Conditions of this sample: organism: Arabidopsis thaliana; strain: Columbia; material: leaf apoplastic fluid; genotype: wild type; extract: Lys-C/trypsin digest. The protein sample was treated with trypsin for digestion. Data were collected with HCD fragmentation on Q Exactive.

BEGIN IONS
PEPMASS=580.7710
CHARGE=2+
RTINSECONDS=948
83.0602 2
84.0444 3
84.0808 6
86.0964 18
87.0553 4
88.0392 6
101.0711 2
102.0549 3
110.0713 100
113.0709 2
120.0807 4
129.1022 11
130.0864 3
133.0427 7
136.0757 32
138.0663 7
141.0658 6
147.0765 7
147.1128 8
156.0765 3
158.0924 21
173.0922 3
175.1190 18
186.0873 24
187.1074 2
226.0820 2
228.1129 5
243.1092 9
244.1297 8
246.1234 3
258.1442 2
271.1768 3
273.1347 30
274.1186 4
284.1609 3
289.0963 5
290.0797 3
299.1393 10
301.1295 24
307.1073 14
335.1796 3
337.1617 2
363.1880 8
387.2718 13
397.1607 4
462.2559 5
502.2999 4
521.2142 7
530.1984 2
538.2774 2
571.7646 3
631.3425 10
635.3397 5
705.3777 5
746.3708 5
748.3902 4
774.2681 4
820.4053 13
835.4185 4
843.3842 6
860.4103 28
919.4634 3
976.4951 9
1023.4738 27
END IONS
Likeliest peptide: HYNDEDVIR
Posterior probability: 0.99
PTMs: none | Matched intensity: 61% | Bond coverage: 7 of 8 | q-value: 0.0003 | Measured neutral mass: 1159.527 Da | Order not shown by the fragments: V7-I8
Interpreted peaks: Imm-E-H2O (84.04), Imm-L/I (86.10), Imm-N (87.06), Imm-D (88.04), Imm-E (102.05), Imm-H (110.07), Imm-Y (136.08), y1-NH3 (158.09), y1 (175.12), y2-NH3 (271.18), a2 (273.13), b2 (301.13), y3 (387.27), b3-H2O (397.16), y4 (502.30), b4 (530.20), p-H2O++ (571.76), y5 (631.34), y6 (746.37), b6 (774.27), y7-NH3 (843.38), y7 (860.41), y8 (1023.47)